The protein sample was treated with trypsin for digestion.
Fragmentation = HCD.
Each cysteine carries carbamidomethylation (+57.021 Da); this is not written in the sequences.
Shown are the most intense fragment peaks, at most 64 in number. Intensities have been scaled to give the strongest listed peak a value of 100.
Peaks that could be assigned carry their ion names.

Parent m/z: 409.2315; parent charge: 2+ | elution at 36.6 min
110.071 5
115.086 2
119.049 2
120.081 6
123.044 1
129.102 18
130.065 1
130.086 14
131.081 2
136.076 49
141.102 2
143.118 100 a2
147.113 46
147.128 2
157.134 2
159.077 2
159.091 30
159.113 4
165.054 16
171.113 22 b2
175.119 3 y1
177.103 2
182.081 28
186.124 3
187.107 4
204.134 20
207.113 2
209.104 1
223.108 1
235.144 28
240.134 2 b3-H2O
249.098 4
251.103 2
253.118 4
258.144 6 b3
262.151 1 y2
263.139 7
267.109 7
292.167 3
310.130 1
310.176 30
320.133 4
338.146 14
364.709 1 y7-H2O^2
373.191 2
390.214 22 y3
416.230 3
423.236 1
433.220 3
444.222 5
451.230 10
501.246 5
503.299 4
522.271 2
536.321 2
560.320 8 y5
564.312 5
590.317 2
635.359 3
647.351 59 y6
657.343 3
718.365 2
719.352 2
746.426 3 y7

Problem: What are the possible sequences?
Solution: AVSLGQSR
Certainty: high, 95%

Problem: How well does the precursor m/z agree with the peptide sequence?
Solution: The calculated value is m/z 409.2300, and the resulting error is +3.8 ppm.

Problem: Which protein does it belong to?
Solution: Macrophage colony-stimulating factor 1 receptor (Csf1r, Q3U4N8, Mus musculus), residues 498 to 505.

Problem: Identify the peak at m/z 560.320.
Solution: Peak m/z 560.320 -> y5: the last 5 residues (LGQSR), charge 1+.

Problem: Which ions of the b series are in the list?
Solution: b2 and b3.